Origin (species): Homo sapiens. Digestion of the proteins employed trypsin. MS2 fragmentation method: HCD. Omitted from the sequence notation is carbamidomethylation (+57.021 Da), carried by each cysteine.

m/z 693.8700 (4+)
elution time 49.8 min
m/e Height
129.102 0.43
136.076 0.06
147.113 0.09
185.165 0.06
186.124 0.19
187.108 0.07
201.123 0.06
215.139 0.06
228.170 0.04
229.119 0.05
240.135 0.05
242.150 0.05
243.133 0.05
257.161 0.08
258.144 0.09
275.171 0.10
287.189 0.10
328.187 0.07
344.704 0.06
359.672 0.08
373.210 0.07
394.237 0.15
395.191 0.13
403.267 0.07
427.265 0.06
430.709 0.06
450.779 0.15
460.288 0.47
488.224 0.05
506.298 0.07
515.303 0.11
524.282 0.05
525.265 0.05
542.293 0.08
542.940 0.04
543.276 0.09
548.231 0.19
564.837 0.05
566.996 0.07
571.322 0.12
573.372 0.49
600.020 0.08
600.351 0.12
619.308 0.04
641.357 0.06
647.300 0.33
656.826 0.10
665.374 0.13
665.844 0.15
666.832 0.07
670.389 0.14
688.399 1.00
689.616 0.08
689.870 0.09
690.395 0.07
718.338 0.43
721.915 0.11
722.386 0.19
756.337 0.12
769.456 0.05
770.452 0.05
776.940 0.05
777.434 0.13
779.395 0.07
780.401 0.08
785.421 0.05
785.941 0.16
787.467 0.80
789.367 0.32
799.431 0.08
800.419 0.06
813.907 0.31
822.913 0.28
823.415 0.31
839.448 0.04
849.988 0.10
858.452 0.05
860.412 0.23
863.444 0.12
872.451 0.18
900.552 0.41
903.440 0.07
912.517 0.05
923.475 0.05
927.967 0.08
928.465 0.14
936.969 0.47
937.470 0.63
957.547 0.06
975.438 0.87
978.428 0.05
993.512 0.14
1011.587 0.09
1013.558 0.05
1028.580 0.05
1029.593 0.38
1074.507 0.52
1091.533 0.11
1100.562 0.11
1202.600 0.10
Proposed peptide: RMMEVAAADVKQLGGSVELVDIGKQK
Chance of being right: 90%
Chemical formula: C118H206N34O38S2
Calculated monoisotopic mass: 2771.4674 Da
Intensity explained: 84%
Protein: Cytosolic non-specific dipeptidase (CNDP2, Q96KP4)
Protein positions: 43-68
Species: Homo sapiens
Residues the ladder does not order: R1-E4
Peak annotations:
| m/z | ion |
|---|---|
| 129.10 | y1-H2O |
| 147.11 | y1 |
| 186.12 | internal GK |
| 187.11 | internal SV |
| 201.12 | internal EV-CO |
| 215.14 | internal EL-CO |
| 228.17 | internal VK |
| 229.12 | internal EV |
| 242.15 | internal QL |
| 243.13 | internal EL |
| 257.16 | y2-H2O |
| 258.14 | y2-NH3 |
| 275.17 | y2 |
| 287.19 | y5^2+ |
| 328.19 | internal LVD |
| 344.70 | y6^2+ |
| 359.67 | b6^2+ |
| 394.24 | y7^2+ |
| 395.19 | b7^2+ |
| 403.27 | y3 |
| 427.27 | internal KQLG |
| 430.71 | b8^2+ |
| 450.78 | y8^2+ |
| 460.29 | y4 |
| 488.22 | b9^2+ |
| 506.30 | y9-H2O^2+ |
| 515.30 | y9^2+ |
| 548.23 | b4 |
| 564.84 | y10^2+ |
| 567.00 | y16^3+ |
| 573.37 | y5 |
| 600.02 | y17^3+ |
| 600.35 | y17^3+ M+1 |
| 619.31 | a5 |
| 647.30 | b5 |
| 656.83 | b12-H2O^2+ |
| 665.37 | y13^2+ |
| 670.39 | y6-H2O |
| 688.40 | y6 |
| 689.62 | precursor-NH3^4+ |
| 689.87 | precursor-NH3^4+ M+1 |
| 718.34 | b6 |
| 721.92 | y14^2+ |
| 769.46 | y7-H2O |
| 776.94 | y15-H2O^2+ |
| 777.43 | y15-NH3^2+ |
| 779.40 | b15^2+ |
| 785.94 | y15^2+ |
| 787.47 | y7 |
| 813.91 | b16-H2O^2+ |
| 822.91 | b16^2+ |
| 823.42 | b16^2+ M+1 |
| 849.99 | y16^2+ |
| 860.41 | b8 |
| 863.44 | b17-H2O^2+ |
| 872.45 | b17^2+ |
| 900.55 | y8 |
| 927.97 | b18-H2O^2+ |
| 928.47 | b18-H2O^2+ M+1 |
| 936.97 | b18^2+ |
| 937.47 | b18^2+ M+1 |
| 975.44 | b9 |
| 993.51 | b19^2+ |
| 1011.59 | y9-H2O |
| 1029.59 | y9 |
| 1074.51 | b10 |
| 1100.56 | b21^2+ |
| 1202.60 | b11 |